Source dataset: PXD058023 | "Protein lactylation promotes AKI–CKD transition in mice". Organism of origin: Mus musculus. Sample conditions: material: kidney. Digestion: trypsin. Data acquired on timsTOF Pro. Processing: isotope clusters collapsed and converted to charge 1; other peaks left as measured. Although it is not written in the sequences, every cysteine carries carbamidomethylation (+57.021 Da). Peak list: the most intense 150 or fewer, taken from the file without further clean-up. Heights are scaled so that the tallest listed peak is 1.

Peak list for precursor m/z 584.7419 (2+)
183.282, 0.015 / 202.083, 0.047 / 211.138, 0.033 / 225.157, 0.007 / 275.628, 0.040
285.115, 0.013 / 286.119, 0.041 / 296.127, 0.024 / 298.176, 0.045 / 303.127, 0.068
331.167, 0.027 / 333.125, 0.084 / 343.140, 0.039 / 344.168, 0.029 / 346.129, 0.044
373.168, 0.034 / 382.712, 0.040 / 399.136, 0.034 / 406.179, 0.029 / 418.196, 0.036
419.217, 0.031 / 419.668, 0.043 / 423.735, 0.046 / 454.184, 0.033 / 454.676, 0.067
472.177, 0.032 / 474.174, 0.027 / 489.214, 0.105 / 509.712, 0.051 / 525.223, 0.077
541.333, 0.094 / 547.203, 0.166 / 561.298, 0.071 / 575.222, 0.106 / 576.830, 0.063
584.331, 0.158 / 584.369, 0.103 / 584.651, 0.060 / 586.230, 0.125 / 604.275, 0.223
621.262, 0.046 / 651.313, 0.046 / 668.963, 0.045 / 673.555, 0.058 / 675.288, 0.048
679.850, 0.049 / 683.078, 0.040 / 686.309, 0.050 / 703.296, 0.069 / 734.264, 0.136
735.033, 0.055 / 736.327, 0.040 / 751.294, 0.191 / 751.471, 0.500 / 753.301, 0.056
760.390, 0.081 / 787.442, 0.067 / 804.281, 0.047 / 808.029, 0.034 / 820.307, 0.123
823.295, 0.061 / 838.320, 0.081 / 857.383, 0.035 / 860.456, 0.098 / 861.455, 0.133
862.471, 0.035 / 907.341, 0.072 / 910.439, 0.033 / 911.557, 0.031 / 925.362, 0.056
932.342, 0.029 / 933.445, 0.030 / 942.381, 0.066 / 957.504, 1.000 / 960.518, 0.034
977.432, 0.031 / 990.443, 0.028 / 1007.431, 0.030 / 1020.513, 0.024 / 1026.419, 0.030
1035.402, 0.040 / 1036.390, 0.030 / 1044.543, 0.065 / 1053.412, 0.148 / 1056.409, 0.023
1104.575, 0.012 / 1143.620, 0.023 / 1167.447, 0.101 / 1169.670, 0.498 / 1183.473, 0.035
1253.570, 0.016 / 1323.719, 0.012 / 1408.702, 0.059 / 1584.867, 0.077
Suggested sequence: SNMTMWSSQP - 0.99
Calculated mass: 1167.4689 Da; Error: +0.3 ppm; Intensity explained: 22%; Cleavages seen: 7 of 9; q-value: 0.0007; Source protein: Sushi domain-containing protein 2 (Susd2, Q9DBX3); Organism: Mus musculus; Residues the ladder does not order: S1-N2, T4-M5
Annotation: 202.083 b2; 331.167 y3; 333.125 b3; 418.196 y4; 489.214 internal WSSQ; 547.203 b5-H2O; 604.275 y5; 734.264 b6-NH3; 751.294 b6; 820.307 b7-H2O; 838.320 b7; 907.341 b8-H2O; 925.362 b8; 1035.402 b9-H2O; 1036.390 b9-NH3; 1053.412 b9